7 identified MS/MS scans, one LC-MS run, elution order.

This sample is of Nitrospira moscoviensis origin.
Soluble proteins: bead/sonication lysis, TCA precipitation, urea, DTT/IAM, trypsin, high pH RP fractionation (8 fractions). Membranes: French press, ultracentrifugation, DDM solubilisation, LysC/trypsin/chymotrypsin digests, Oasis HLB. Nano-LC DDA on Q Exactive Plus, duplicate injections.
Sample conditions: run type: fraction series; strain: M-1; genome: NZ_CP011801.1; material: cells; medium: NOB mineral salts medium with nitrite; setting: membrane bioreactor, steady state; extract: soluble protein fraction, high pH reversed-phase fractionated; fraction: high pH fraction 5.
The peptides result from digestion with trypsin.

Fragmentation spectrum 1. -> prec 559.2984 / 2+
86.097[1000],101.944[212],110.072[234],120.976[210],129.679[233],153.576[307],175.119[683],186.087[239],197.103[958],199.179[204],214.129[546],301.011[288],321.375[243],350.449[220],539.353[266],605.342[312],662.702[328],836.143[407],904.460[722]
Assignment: GRPAMPYGLR, probable
Theoretical neutral mass: 1116.5862 Da
Bonds covered: 3 of 9
Annotation:
86.097	imm L/I
197.103	b2-NH3
904.460	y8
175.119	y1
214.129	b2
605.342	y5

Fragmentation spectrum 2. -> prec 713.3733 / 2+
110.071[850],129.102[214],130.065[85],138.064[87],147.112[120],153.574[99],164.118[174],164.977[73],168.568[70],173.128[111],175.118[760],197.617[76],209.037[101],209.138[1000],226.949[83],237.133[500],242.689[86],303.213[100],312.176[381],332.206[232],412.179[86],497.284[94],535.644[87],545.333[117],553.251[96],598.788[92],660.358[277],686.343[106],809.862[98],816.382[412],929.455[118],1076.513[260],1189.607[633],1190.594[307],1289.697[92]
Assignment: HVLFIPANETER, probable
Theoretical neutral mass: 1424.7412 Da
Bonds covered: 5 of 11
Annotation:
209.138	a2
110.071	imm H
175.118	y1
1189.607	y10
237.133	b2
816.382	y7
1076.513	y9
332.206	b3-H2O
929.455	y8
497.284	b4
412.179	int PANE

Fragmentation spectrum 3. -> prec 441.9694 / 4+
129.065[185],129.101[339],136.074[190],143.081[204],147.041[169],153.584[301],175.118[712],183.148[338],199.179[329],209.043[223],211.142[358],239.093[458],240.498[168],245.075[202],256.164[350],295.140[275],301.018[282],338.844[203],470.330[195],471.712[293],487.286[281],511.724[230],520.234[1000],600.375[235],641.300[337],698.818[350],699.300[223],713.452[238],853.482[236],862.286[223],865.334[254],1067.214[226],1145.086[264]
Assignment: AALLDELPC(cam)RPGC(cam)HR, secure
Theoretical neutral mass: 1763.8559 Da
Bonds covered: 7 of 14
Annotation:
520.234	y8^2+
175.118	y1
698.818	y11^2+
256.164	b3
641.300	y10^2+
471.712	y7^2+
511.724	y8-NH3^2+
143.081	b2

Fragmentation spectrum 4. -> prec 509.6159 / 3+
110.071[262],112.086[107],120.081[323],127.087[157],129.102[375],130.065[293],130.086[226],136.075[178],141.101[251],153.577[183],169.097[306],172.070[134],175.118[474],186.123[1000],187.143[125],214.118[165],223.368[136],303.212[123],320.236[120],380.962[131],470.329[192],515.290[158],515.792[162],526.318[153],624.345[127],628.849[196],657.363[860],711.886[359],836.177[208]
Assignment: NVGNLSQAVAEIRR, probable
Theoretical neutral mass: 1525.8325 Da
Bonds covered: 4 of 13
Annotation:
186.123	a2
657.363	y12^2+
175.118	y1
628.849	y11^2+
214.118	b2
515.792	y9^2+ M+1
515.290	y9^2+
112.086	imm R-NH3

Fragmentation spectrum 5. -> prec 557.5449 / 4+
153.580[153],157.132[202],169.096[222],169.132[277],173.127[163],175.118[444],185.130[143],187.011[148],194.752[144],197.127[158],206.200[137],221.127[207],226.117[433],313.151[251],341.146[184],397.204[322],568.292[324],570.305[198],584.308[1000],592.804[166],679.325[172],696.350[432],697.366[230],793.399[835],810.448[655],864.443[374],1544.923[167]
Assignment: SNRPELIKDNPVAPQMYVR, probable
Theoretical neutral mass: 2226.1579 Da
Bonds covered: 8 of 18
Annotation:
584.308	b10^2+
793.399	y6
810.448	b7
175.118	y1
226.117	int PQ
696.350	y5
864.443	y7
568.292	y4
397.204	y6^2+
169.132	int PV-CO
697.366	b6
169.096	int AP
679.325	y5-NH3
197.127	int PV

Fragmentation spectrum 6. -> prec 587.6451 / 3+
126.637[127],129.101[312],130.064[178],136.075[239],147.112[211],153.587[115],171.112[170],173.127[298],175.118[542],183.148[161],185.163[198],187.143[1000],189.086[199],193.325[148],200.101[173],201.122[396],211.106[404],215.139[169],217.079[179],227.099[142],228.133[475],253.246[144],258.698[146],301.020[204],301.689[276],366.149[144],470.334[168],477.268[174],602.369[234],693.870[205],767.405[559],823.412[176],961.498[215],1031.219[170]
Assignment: VQFLQAVEEDGTLRR, probable
Theoretical neutral mass: 1759.9217 Da
Bonds covered: 4 of 14
Annotation:
767.405	y13^2+
175.118	y1
228.133	b2
211.106	b2-NH3
301.689	y5^2+
602.369	y5
693.870	y12^2+

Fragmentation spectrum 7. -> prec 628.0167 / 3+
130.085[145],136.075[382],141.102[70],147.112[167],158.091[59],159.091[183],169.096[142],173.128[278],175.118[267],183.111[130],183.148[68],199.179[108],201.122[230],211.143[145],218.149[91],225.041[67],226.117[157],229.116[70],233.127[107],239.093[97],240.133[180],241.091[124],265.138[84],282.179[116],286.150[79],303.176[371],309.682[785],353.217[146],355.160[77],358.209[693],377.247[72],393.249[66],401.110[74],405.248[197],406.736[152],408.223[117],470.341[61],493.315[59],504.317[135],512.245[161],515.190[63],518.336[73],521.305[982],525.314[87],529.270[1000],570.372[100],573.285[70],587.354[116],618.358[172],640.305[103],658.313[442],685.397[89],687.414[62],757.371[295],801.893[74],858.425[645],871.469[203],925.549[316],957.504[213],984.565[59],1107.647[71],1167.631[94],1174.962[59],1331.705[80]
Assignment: IPAAPAPPPLVTVEPEQR, secure
Theoretical neutral mass: 1881.0360 Da
Bonds covered: 12 of 17
Annotation:
529.270	y4
521.305	b6
858.425	y7
658.313	y5
303.176	y2
925.549	b10
173.128	int VT-CO
175.118	y1
201.122	int VT
957.504	y8
405.248	int PPPL
240.133	int PAA
618.358	b7
512.245	y4-NH3
353.217	b4
211.143	b2
169.096	int PA
504.317	int PPPLV
183.111	int VT-H2O
408.223	int PAAPA
282.179	b3
640.305	y5-H2O
1167.631	y10
265.138	y4^2+
286.150	y2-NH3
355.160	int PEQ
1107.647	b12-H2O
141.102	int PA-CO
229.116	int VE
183.148	a2
158.091	y1-NH3